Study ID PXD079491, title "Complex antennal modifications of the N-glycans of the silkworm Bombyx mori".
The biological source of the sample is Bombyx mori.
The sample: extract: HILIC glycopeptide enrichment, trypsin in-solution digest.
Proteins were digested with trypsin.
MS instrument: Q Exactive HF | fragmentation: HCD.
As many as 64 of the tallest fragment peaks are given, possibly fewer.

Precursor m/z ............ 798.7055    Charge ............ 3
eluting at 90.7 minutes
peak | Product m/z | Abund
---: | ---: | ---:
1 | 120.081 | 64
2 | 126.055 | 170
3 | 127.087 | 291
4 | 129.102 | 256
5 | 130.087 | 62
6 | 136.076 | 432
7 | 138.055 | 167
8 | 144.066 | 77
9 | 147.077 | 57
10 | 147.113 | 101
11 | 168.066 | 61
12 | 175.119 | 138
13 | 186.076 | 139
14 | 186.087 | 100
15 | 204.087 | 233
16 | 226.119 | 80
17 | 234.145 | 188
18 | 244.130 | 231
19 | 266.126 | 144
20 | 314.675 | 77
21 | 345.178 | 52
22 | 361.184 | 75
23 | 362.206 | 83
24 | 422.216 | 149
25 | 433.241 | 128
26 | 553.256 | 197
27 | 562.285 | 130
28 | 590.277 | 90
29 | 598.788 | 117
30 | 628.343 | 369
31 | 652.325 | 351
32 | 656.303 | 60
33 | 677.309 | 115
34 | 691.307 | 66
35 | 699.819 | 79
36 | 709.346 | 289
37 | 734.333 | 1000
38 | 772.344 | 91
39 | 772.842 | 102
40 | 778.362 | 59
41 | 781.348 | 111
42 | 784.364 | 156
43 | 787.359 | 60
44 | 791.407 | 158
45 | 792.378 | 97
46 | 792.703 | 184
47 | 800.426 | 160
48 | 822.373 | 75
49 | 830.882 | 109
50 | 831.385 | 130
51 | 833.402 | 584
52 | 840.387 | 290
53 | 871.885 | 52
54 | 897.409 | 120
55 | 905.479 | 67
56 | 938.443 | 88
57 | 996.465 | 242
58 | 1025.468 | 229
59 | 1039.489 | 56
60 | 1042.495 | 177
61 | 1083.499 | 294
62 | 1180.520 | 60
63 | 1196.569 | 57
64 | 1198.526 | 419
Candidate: HQGVMVGM[+15.9949]GQKDSYVGDEAQNK - 90%
Modified residues: oxidation on M8
Chemical formula: C98H156N30O36S2
Calculated mass: 2393.0740 Da
Intensity explained: 24%
Source protein: Actin-4 (S5M6F6)
Protein positions: 41-62
Protein's organism: Bombyx mori
Order not shown by the fragments: H1-Q2, G3-V4, M8-N21
Ion assignments: immonium Y = 136.076; b_6 = 652.325; b_7 = 709.346; y_1-H2O = 129.102; y_2-NH3 = 244.130; b_5 = 553.256; precursor-H2O³⁺ = 792.703; b_4 = 422.216; b_2 = 266.126; y_1 = 147.113; b_8-CH4SO = 792.378; y_1-NH3 = 130.087; y_16²⁺ = 871.885
Looks chimeric with: KDLYANTVM[+15.9949]SGGTTM[+15.9949]YPGIADR (3+), giving y_1 = 175.119; y_3 = 361.184; y_6 = 628.343; y_7 = 791.407; b_8 = 905.479; y_8 = 938.443; y_9 = 1039.489; b_11 = 1196.569